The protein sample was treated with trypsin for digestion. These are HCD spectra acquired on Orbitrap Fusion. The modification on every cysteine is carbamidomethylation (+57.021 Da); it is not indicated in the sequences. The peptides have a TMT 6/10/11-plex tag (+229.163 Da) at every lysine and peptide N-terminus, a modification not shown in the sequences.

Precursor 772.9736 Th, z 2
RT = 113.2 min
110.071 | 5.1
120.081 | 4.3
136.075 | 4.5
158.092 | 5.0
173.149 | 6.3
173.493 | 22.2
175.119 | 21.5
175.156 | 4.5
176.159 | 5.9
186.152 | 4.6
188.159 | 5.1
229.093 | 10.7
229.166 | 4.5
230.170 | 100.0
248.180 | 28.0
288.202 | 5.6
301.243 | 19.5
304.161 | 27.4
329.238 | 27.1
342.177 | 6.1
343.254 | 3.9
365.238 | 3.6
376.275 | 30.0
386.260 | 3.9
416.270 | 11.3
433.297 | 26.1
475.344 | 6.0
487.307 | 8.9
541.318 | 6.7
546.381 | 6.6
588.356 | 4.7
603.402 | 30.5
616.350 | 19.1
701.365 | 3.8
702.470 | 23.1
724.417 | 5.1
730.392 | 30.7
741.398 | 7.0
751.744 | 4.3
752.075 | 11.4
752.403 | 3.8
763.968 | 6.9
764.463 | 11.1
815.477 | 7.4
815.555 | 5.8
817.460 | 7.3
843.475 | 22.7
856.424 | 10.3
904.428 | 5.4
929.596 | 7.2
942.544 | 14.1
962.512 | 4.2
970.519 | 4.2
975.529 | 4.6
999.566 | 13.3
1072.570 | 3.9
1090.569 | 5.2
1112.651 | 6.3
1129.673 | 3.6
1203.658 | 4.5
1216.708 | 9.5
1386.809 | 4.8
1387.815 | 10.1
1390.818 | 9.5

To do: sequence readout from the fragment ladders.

Precursor m/z 772.9736, charge 2+, neutral mass 1543.933 Da.

y series read C-terminus first; origin at water plus a proton (19.018):
y1 376.275: +357.257 = K(+229.16)
y2 433.297: +57.022 = G
y3 546.381: +113.084 = L/I
y4 603.402: +57.021 = G
y5 702.470: +99.068 = V
y6 815.555: +113.085 = L/I
y7 929.596: +114.041 = N
y9 1129.673: +200.077 = possibly A + E
y10 1216.708: +87.035 = S
Whole peptide (MH+) minus the last y ion: 328.23 = V with the terminal +229.16

The b ladder begins at 1.007 (a proton) and is read from the N-terminus:
b1 329.238: +328.231 = V with the terminal +229.16
b2 416.270: +87.032 = S
b3 487.307: +71.037 = A
b4 616.350: +129.043 = E
b5 730.392: +114.042 = N
b6 843.475: +113.083 = L/I
b7 942.544: +99.069 = V
b8 999.566: +57.022 = G
b9 1112.651: +113.085 = L/I
Whole peptide (MH+, less water) minus the last b ion: 414.28 = possibly G + K(+229.16)

The peptide matched here is VSAENIVGIGK; its mass is calculated as 1543.934 Da. The steps do not tell L from I, so the letters chosen there are not shown by the ladders.

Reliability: high, 99%
Fragment assignments: 230.170: tag ion | 730.392: b5+ | 603.402: y4+ | 376.275: y1+ | 329.238: b1+ | 433.297: y2+ | 702.470: y5+ | 843.475: b6+ | 301.243: a1+ | 616.350: b4+ | 942.544: b7+ | 999.566: b8+ | 416.270: b2+ | 764.463: precursor-NH3++ | 1216.708: y10+ | 487.307: b3+ | 815.477: a6+ | 929.596: y7+ | 763.968: precursor-H2O++ | 546.381: y3+ | 1112.651: b9+ | 815.555: y6+ | 588.356: a4+ | 1129.673: y9+